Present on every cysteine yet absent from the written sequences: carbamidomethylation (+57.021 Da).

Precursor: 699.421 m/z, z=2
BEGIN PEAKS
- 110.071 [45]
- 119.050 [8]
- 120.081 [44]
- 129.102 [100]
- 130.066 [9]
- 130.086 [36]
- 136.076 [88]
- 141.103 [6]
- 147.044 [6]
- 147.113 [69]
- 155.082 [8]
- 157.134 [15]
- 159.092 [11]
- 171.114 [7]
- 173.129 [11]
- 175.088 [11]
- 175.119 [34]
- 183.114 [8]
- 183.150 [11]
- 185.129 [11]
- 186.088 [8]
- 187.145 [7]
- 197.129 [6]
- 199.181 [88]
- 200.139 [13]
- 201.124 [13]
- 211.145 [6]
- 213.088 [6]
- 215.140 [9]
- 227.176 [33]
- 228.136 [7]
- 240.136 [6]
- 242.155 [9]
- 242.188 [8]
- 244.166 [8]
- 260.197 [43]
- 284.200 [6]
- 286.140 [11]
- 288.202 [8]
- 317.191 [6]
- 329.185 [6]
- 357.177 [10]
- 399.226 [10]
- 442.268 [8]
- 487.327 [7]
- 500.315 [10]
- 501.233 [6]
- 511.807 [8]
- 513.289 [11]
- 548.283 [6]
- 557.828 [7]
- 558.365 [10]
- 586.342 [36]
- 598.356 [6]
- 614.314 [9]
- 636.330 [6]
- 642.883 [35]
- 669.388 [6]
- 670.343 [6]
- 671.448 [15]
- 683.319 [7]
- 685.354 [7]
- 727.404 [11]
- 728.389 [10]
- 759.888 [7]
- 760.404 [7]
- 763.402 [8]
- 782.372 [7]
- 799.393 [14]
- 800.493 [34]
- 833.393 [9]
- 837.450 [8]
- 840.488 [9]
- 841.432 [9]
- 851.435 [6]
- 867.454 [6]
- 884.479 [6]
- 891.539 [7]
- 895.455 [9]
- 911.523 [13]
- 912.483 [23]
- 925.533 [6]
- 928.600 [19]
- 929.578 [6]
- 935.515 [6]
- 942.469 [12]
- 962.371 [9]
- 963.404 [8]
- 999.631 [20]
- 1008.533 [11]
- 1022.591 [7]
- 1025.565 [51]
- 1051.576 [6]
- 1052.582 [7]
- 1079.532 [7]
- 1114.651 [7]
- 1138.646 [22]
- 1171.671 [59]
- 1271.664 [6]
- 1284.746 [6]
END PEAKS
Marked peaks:
147.113 → y1 +K
260.197 → y2 +L
487.327 → y4 +NI
558.365 → y5 +A
671.448 → y6 +L
800.493 → y7 +E
928.600 → y8 +K
999.631 → y9 +A
500.315 → y9²⁺
1114.651 → y10 +D
557.828 → y10²⁺
1171.671 → y11 +G
586.342 → y11²⁺
1284.746 → y12 +L
642.883 → y12²⁺
227.176 → b2 +LL
284.200 → b3 +G
399.226 → b4 +D
598.356 → b6 +AK
727.404 → b7 +E
840.488 → b8 +L
911.523 → b9 +A
1025.565 → b10 +N
513.289 → b10²⁺
1138.646 → b11 +I
129.102 → y1-H2O
130.086 → y1-NH3
242.188 → y2-H2O
1008.533 → b10-NH3
199.181 → a2
157.134 → internal-LA-CO
171.114 → internal-LG
185.129 → internal-LA
186.088 → internal-AN
200.139 → internal-AK
228.136 → internal-NI
286.140 → internal-LGD
329.185 → internal-AKE
357.177 → internal-LGDA
442.268 → internal-AKEL
Sequence: LLGDAKELANILK (almost certain)
Elemental formula: C63H112N16O19 | Monoisotopic mass: 1396.8290 Da | Explained intensity: 57% | Protein's organism: Homo sapiens | Measured neutral mass: 1396.827 Da | Residues the ladder does not order: none

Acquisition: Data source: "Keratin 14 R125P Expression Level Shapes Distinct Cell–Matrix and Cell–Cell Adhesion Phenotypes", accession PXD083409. This one is from Homo sapiens. Cells grown 72 h, crosslinked with DTBP, lysed in RIPA, cell bodies washed off, adhesion complexes scraped, acetone-precipitated, in-gel trypsin digested; nanoLC-MS/MS (UltiMate 3000, Q Exactive HF, 60 min gradient), Mascot/Scaffold spectral counting. Enzyme: trypsin. Data were collected on Q Exactive HF.